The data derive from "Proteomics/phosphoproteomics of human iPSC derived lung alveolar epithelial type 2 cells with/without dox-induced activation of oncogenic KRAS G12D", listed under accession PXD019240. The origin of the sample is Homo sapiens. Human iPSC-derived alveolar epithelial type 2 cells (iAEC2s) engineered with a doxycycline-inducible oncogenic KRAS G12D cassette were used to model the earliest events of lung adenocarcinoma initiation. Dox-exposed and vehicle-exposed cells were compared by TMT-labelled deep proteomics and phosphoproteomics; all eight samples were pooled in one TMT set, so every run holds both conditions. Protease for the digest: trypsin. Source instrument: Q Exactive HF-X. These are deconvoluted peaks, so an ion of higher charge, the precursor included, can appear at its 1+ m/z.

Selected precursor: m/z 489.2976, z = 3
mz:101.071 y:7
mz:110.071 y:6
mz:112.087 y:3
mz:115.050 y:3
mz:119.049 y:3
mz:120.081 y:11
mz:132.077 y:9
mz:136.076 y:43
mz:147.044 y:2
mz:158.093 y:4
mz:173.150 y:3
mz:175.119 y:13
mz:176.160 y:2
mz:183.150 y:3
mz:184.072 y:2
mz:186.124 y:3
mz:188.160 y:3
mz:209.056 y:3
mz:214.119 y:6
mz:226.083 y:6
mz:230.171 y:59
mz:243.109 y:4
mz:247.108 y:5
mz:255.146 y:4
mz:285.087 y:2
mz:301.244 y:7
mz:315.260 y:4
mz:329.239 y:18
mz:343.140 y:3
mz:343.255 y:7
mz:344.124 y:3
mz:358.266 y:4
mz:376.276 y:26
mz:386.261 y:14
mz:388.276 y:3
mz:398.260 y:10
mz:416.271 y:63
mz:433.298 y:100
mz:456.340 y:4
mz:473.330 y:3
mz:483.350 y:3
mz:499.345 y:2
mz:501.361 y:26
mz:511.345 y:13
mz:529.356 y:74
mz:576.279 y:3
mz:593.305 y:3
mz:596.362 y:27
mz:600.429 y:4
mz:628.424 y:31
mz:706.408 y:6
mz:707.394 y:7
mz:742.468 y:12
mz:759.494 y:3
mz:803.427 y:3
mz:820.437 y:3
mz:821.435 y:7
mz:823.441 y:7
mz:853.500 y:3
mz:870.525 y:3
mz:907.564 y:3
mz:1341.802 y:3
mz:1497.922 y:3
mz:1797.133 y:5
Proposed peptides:
1. [+229.1629]-VSIVNQYGK[+229.1629] 99%
Mass error: +0.2 ppm | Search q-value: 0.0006 | Source protein: RNA exonuclease 4 (REXO4, Q9GZR2) | Organism: Homo sapiens | Stretches of unproven order: none
Peak assignments: y1 = 376.276 | y2 = 433.298 | y3 = 596.362 | b1 = 329.239 | b2 = 416.271 | b3 = 529.356 | b4 = 628.424 | b5 = 742.468 | b6 = 870.525 | y1-H2O = 358.266 | y4-H2O = 706.408 | y4-NH3 = 707.394 | y5-NH3 = 821.435 | b2-H2O = 398.260 | b3-H2O = 511.345 | b6-NH3 = 853.500 | a1 = 301.244 | a2 = 388.276 | a3 = 501.361 | a4 = 600.429 | internal VN-CO = 186.124 | internal VN = 214.119 | internal NQ = 243.109 | imm(Q) = 101.071 | imm(Y) = 136.076 | intact tag = 230.171